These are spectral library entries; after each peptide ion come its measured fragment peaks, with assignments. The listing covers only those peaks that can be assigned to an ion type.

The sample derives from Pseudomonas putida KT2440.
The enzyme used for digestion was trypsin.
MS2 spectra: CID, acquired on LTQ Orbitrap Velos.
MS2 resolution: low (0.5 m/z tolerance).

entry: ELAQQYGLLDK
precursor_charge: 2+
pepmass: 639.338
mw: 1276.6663
peaks:
  - [375.35, 53, "y3+"]
  - [424.28, 26, "b4-H2O+"]
  - [488.31, 26, "y4+"]
  - [545.37, 92, "y5+"]
  - [546.33, 26, "y5+ isotope"]
  - [552.33, 39, "b5-H2O+"]
  - [570.40, 35, "b5+"]
  - [708.44, 94, "y6+"]
  - [709.45, 37, "y6+ isotope"]
  - [715.42, 50, "b6-H2O+"]
  - [772.41, 31, "b7-H2O+"]
  - [836.49, 100, "y7+"]
  - [837.64, 59, "y7+ isotope"]
  - [903.56, 40, "b8+"]
  - [964.46, 30, "y8+"]
  - [1035.56, 42, "y9+"]
Confidence: almost certain, 99%

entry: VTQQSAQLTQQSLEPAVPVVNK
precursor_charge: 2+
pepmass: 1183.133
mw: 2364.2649
peaks:
  - [539.36, 4, "y5-NH3+"]
  - [556.34, 86, "y5+"]
  - [557.35, 23, "y5+ isotope"]
  - [655.40, 10, "y6+"]
  - [823.55, 100, "y8+"]
  - [824.52, 48, "y8+ isotope"]
  - [856.48, 4, "b8+"]
  - [934.67, 5, "y9-H2O+"]
  - [939.59, 5, "b9-H2O+"]
  - [952.57, 23, "y9+"]
  - [953.57, 9, "y9+ isotope"]
  - [1065.66, 9, "y10+"]
  - [1067.59, 8, "b10-H2O+"]
  - [1085.73, 9, "b10+"]
  - [1152.62, 22, "y11+"]
  - [1153.69, 13, "y11+ isotope"]
  - [1196.59, 4, "b11-NH3+"]
  - [1213.60, 5, "b11+"]
  - [1263.77, 8, "y12-NH3+"]
  - [1280.88, 6, "y12+"]
  - [1281.77, 4, "y12+ isotope"]
  - [1391.71, 4, "y13-NH3+"]
  - [1408.86, 6, "y13+"]
  - [1413.70, 13, "b13+"]
  - [1414.72, 7, "b13+ isotope"]
  - [1509.84, 11, "y14+"]
  - [1510.86, 11, "y14+ isotope"]
  - [1524.72, 20, "b14-H2O+"]
  - [1525.84, 16, "b14-H2O+ isotope"]
  - [1542.80, 55, "b14+"]
  - [1543.76, 49, "b14+ isotope"]
  - [1622.98, 5, "y15+"]
  - [1623.93, 5, "y15+ isotope"]
  - [1710.92, 7, "b16+"]
  - [1711.92, 5, "b16+ isotope"]
  - [1750.99, 4, "y16+"]
  - [1791.97, 6, "b17-H2O+"]
  - [1792.94, 10, "b17-NH3+"]
  - [1793.92, 8, "b17-NH3+ isotope"]
  - [1809.97, 58, "b17+"]
  - [1810.96, 34, "b17+ isotope"]
Confidence: almost certain, 99%

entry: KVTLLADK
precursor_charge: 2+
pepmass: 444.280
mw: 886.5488
peaks:
  - [129.15, 9, "y1-H2O+"]
  - [147.15, 5, "y1+"]
  - [211.20, 8, "b2-NH3+"]
  - [228.26, 3, "b2+"]
  - [262.23, 6, "y2+"]
  - [312.29, 2, "b3-NH3+"]
  - [333.29, 8, "y3+"]
  - [446.34, 2, "y4+"]
  - [555.44, 3, "b5+"]
  - [559.30, 10, "y5+"]
  - [609.48, 2, "b6-NH3+"]
  - [626.45, 4, "b6+"]
  - [642.46, 3, "y6-H2O+"]
  - [660.44, 100, "y6+"]
  - [661.42, 26, "y6+ isotope"]
  - [723.50, 2, "b7-H2O+"]
  - [741.50, 16, "b7+"]
  - [759.46, 62, "y7+"]
  - [760.49, 23, "y7+ isotope"]
Confidence: almost certain, 99%